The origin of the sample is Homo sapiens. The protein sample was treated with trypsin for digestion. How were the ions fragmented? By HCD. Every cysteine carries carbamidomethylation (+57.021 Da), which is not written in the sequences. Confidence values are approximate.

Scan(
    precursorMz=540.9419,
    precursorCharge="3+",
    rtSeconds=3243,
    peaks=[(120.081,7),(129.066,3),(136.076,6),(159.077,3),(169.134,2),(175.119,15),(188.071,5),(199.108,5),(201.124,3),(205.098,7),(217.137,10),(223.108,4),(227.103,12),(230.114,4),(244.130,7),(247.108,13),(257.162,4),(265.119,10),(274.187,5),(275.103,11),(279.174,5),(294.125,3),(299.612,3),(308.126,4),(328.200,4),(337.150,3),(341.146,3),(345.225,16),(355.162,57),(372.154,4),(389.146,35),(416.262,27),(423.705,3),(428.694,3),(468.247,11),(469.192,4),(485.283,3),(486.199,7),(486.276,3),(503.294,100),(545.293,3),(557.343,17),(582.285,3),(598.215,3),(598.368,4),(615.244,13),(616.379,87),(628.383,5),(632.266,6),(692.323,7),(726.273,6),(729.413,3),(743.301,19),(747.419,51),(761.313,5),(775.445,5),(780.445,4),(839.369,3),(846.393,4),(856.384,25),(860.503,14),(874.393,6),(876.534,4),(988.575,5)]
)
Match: [Acetyl]-SYNPEQIMLSAAVR [0.99]
Mods: acetylation on the N-terminus
Molecular formula: C70H113N19O23S
Precursor mass error: +3.8 ppm
Explained intensity: 78%
Bond coverage: 8 of 13
Protein: Glycerophosphodiester phosphodiesterase domain-containing protein 5 (GDPD5, Q8WTR4)
Protein's organism: Homo sapiens
Observed mass: 1619.804 Da
Order taken from the database: S1-Q6
Explained peaks: 175.119 -> y1 +R; 274.187 -> y2 +V; 345.225 -> y3 +A; 416.262 -> y4 +A; 503.294 -> y5 +S; 616.379 -> y6 +L; 747.419 -> y7 +M; 860.503 -> y8 +I; 761.313 -> b6; 874.393 -> b7 +I; 257.162 -> y2-NH3; 328.200 -> y3-NH3; 485.283 -> y5-H2O; 598.368 -> y6-H2O; 729.413 -> y7-H2O; 275.103 -> b2-H2O; 389.146 -> b3-H2O; 486.199 -> b4-H2O; 615.244 -> b5-H2O; 743.301 -> b6-H2O; 856.384 -> b7-H2O; 265.119 -> a2; 159.077 -> internal-SA; 199.108 -> internal-PE-CO; 201.124 -> internal-LS; 227.103 -> internal-PE; 230.114 -> internal-SAA; 337.150 -> internal-PEQ-H2O; 341.146 -> internal-NPE; 355.162 -> internal-PEQ; 468.247 -> internal-PEQI; 486.276 -> internal-QIML; 136.076 -> imm Y